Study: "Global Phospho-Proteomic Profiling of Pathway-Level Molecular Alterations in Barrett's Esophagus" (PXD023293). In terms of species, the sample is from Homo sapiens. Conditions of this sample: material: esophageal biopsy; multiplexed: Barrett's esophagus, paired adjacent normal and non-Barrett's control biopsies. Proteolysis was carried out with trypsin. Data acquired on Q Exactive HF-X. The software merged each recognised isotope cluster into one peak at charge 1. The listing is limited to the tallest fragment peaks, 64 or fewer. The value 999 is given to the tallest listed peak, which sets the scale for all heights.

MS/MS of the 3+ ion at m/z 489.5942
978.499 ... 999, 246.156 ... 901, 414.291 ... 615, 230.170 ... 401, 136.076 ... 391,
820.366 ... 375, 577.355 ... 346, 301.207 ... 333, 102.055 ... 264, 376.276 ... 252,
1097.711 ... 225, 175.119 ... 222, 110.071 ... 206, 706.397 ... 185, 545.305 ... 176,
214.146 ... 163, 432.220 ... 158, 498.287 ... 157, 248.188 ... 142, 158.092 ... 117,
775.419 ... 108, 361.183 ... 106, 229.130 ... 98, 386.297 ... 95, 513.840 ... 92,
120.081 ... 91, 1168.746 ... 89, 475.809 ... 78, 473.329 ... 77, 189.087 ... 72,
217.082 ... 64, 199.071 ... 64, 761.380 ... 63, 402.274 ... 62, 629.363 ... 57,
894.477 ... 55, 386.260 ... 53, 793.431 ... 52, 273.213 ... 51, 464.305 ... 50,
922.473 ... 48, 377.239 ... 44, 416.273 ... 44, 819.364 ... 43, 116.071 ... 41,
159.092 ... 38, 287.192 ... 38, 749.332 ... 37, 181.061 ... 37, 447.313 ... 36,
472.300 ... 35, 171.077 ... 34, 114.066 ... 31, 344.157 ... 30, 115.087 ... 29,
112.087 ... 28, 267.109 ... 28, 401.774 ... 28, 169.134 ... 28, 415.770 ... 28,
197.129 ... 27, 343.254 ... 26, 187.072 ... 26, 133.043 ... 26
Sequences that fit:
#1 [+229.1629]-ALYESELADAR, probability 99%
Mods: a TMT 6/10/11-plex tag on the N-terminus; Molecular formula: C61[13C]4H104N15[15N]O22; Bonds covered: 10 of 10; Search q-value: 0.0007; Protein: Lamin-B2 (LMNB2, Q03252); Protein positions: 94-104; Organism: Homo sapiens; Neutral mass: 1465.761 Da; Order taken from the database: none
Peak assignments: 175.119 [y1] | 246.156 [y2] | 361.183 [y3] | 432.220 [y4] | 545.305 [y5] | 761.380 [y7] | 301.207 [b1] | 414.291 [b2] | 577.355 [b3] | 706.397 [b4] | 793.431 [b5] | 922.473 [b6] | 158.092 [y1-NH3] | 229.130 [y2-NH3] | 344.157 [y3-NH3] | 775.419 [b5-H2O] | 273.213 [a1] | 386.297 [a2] | 894.477 [a6] | 187.072 [internal-AD] | 189.087 [internal-ES-CO] | 199.071 [internal-ES-H2O] | 217.082 [internal-ES] | 102.055 [immonium E] | 112.087 [immonium R-NH3] | 136.076 [immonium Y] | 230.170 [whole tag]